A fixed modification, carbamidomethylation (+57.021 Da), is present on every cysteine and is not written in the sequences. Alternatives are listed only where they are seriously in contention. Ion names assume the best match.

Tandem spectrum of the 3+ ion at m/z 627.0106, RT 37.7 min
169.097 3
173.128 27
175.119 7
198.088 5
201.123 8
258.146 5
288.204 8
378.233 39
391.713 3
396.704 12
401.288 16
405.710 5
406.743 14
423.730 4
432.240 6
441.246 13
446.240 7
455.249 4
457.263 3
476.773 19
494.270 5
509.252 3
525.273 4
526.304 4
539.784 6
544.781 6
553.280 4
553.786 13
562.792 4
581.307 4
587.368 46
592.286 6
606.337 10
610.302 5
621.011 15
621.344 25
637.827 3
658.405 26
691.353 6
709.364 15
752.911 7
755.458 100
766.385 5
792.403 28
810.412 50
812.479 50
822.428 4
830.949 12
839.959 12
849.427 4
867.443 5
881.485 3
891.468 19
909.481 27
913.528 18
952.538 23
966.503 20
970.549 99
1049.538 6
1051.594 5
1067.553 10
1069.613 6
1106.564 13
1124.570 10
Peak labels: 175.119 y1+ +R | 288.204 y2+ +L | 401.288 y3+ +I | 587.368 y4+ +W | 658.405 y5+ +A | 755.458 y6+ +P | 378.233 y6++ | 812.479 y7+ +G | 406.743 y7++ | 913.528 y8+ +T | 457.263 y8++ | 970.549 y9+ +G | 1069.613 y10+ +V | 839.959 y16++ | 201.123 b2+ +SL | 258.146 b3+ +G | 494.270 b5+ +VH | 581.307 b6+ +S | 709.364 b7+ +Q | 810.412 b8+ +T | 405.710 b8++ | 909.481 b9+ +V | 455.249 b9++ | 966.503 b10+ +G | 1067.553 b11+ +T | 1124.570 b12+ +G | 562.792 b12++ | 952.538 y9-H2O+ | 476.773 y9-H2O++ | 526.304 y10-H2O++ | 752.911 y14-H2O++ | 830.949 y16-H2O++ | 691.353 b7-H2O+ | 792.403 b8-H2O+ | 396.704 b8-H2O++ | 891.468 b9-H2O+ | 446.240 b9-H2O++ | 1049.538 b11-H2O+ | 525.273 b11-H2O++ | 1106.564 b12-H2O+ | 553.786 b12-H2O++ | 637.827 b14-H2O++ | 173.128 a2+ | 881.485 a9+ | 621.011 p-H2O+++ | 621.344 p-NH3+++ | 169.097 int(PA)
Putative peptide: SLGVHSQTVGTGPAWILR 99%
Elemental formula: C84H135N25O24; Monoisotopic mass: 1878.0112 Da; Mass error: -0.6 ppm; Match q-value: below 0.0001; Protein match: Putative lipoprotein YerB (yerB, A0A0D8FX20); Neutral mass: 1878.010 Da; Order taken from the database: S1-L2, V4-H5

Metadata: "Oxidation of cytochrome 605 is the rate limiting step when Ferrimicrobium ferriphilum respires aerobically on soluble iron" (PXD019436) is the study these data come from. The sample was obtained from Ferrimicrobium acidiphilum DSM 19497. Conditions of this sample: strain: DSM 19497; material: cells. Digestion: trypsin. The mass spectrometer used was Orbitrap Fusion, with HCD as the fragmentation method.